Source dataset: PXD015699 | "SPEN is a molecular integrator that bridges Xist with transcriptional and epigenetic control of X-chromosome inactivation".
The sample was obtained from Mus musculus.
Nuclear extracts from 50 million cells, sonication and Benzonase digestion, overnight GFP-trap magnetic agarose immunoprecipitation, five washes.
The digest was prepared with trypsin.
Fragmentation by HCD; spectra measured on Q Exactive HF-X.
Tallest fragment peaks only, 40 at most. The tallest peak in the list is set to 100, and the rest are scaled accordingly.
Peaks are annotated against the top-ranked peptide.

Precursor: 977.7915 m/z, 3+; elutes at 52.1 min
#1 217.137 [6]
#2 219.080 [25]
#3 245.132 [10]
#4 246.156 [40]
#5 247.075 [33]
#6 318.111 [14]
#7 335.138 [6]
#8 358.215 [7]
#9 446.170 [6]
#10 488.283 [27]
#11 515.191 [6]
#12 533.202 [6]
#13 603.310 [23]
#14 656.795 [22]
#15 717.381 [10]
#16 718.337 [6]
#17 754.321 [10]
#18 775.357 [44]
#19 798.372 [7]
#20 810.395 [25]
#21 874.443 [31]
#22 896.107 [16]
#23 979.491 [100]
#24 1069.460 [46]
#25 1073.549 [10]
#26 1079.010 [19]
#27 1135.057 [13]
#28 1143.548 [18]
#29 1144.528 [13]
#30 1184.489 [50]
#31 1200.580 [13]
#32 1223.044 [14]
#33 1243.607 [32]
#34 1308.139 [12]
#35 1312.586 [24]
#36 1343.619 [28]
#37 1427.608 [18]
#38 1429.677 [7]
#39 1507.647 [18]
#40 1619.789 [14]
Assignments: a2 at 219.080; y2 at 246.156; b2 at 247.075; b3 at 318.111; b4 at 446.170; y4 at 488.283; b5-H2O at 515.191; b5 at 533.202; y5 at 603.310; y11++ at 656.795; y6 at 718.337; y7 at 775.357; b14++ at 810.395; b15++ at 874.443; y9 at 1069.460; b18++ at 1079.010; y19++ at 1143.548; y10 at 1184.489; y21++ at 1243.607; y11 at 1312.586; b23++ at 1343.619; y12 at 1427.608; b14 at 1619.789
Sequences that fit: {"DMAQSIYRPSKNLDKDMYGDDLEAR": "99%"}
Modified residues: none
Theoretical neutral mass: 2930.3539 Da
Matched intensity: 67%
Bonds covered: 14 of 24
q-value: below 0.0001
Organism: Mus musculus
Observed mass: 2930.353 Da
Order taken from the database: D1-M2, Y7-L13, M17-Y18, L22-E23, A24-R25